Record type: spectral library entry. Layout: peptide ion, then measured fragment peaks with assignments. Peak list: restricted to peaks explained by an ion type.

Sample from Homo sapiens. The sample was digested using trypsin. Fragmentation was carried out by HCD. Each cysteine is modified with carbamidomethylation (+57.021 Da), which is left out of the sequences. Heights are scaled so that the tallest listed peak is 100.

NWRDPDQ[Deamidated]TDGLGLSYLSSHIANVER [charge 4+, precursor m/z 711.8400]
217.082 10 int. TD
223.108 22 int. SY-CO
228.135 14 int. GLG
251.102 14 int. SY
273.134 38 a2
274.104 14 int. TDG
457.226 13 b3
517.274 17 y4
572.259 35 b4
588.312 97 y5
688.348 14 y12++
688.848 19 y12++ iso1
701.394 62 y6
773.408 20 y14++
784.339 40 b6
838.449 64 y7
913.389 43 b7
925.484 49 y8
1012.524 100 y9
1125.599 44 y10
1186.479 65 b10
1288.681 12 y11
1375.697 35 y12
Confidence: probable